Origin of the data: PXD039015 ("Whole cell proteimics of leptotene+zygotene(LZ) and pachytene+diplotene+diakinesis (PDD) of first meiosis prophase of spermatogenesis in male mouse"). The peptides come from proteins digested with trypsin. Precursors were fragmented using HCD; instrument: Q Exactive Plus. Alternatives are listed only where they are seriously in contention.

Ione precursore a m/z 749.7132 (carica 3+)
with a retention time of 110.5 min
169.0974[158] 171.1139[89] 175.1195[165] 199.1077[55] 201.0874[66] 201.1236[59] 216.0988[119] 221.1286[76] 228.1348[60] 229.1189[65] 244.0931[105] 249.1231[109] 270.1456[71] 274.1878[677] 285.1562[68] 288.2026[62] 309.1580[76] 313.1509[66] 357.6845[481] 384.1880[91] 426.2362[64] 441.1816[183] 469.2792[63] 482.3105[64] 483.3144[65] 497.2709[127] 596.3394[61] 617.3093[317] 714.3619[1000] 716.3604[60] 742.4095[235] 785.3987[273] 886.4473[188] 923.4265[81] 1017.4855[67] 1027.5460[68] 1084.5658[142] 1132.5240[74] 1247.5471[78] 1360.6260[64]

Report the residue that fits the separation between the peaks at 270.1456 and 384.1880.
Peak-to-peak difference 114.0424; matches asparagine (N), residue mass 114.0429.

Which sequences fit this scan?
APTNIVYKIDDMTAPPMDVR (confidence 0.99)

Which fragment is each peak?
b2 = 169.0974, int PT-28 = 171.1139, y1 = 175.1195, int PT = 199.1077, int ID-28 = 201.1236, int TN = 216.0988, int NI = 228.1348, int ID = 229.1189, b3 = 270.1456, y2 = 274.1878, y5^2 = 309.1580, int PTN = 313.1509, y6^2 = 357.6845, b4 = 384.1880, int PTNI = 426.2362, int PPMD = 441.1816, a5 = 469.2792, b5 = 497.2709, b6 = 596.3394, y5 = 617.3093, y6 = 714.3619, y7 = 785.3987, y8 = 886.4473, y9 = 1017.4855, y10 = 1132.5240, y11 = 1247.5471, y12 = 1360.6260

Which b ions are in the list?
b2, b3, b4, b5 and b6.

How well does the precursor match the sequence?
Referenced to the computed m/z of 749.7098, the error is +4.6 ppm.

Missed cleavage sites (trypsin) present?
Yes: after K8 (1 in all).

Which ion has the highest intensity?
m/z 714.3619 = y6; the last 6 residues (PPMDVR), charge 1+.